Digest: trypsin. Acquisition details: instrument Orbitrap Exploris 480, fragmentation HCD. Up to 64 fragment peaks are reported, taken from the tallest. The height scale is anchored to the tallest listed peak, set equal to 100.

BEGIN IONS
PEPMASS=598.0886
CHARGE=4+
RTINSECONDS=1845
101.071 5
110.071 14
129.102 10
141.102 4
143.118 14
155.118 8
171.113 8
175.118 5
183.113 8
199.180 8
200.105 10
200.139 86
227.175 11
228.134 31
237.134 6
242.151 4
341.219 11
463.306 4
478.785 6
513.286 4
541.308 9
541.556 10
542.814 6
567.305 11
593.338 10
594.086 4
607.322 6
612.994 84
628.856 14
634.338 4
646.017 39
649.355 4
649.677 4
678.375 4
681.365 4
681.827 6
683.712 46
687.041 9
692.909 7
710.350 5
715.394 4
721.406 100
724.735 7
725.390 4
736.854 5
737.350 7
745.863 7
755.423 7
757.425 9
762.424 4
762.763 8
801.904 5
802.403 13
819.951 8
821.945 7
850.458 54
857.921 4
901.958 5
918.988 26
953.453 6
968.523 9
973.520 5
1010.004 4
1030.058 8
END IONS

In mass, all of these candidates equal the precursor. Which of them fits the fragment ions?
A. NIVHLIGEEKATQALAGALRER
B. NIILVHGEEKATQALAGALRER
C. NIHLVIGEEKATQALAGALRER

Option B: NIILVHGEEKATQALAGALRER. Matched b and y ions by option: 12 for A, 18 for B and 12 for C.

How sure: 0.99
Marked peaks: 175.118 y1+; 478.785 y9++; 542.814 y10++; 593.338 y11++; 628.856 y12++; 692.909 y13++; 757.425 y14++; 821.945 y15++; 850.458 y16++; 567.305 y16+++; 918.988 y17++; 612.994 y17+++; 968.523 y18++; 646.017 y18+++; 683.712 y19+++; 721.406 y20+++; 541.308 y20++++; 228.134 b2+; 341.219 b3+; 200.139 a2+; 199.180 internal II-CO; 200.105 internal QA; 227.175 internal II; 237.134 internal VH; 242.151 internal LAG; 463.306 internal ILVH; 101.071 Imm-Q; 110.071 Imm-H; 541.556 y20++++ isotope